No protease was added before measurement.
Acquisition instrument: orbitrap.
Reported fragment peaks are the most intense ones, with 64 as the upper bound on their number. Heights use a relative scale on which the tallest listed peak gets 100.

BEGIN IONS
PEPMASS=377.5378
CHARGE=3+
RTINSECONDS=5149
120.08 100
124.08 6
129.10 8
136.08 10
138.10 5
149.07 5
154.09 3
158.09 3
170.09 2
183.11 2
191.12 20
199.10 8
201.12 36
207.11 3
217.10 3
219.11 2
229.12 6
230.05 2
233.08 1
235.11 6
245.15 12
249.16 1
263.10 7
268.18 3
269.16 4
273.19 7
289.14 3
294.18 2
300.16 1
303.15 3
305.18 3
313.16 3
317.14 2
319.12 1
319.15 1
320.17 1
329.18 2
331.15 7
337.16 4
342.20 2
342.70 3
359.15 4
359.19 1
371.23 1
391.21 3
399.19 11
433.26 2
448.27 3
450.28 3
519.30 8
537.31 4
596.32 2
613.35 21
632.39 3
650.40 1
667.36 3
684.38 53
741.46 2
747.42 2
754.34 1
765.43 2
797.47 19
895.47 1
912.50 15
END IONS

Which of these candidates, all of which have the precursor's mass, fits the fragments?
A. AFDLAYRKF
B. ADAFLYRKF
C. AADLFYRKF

A - AFDLAYRKF. Count of matched b and y ions: 8 for A, 3 for B and 3 for C.

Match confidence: 99%
Annotated peaks: 120.08 = imm. F, 136.08 = imm. Y, 191.12 = a2, 201.12 = internal DL-CO, 207.11 = internal AY-CO, 219.11 = b2, 229.12 = internal DL, 235.11 = internal AY, 263.10 = internal FD, 294.18 = y2, 300.16 = internal DLA, 320.17 = internal YR, 342.70 = y5^2, 391.21 = internal AYR, 433.26 = y3-NH3, 448.27 = internal YRK, 450.28 = y3, 519.30 = internal AYRK, 596.32 = y4-NH3, 613.35 = y4, 667.36 = y5-NH3, 684.38 = y5, 797.47 = y6, 895.47 = y7-NH3, 912.50 = y7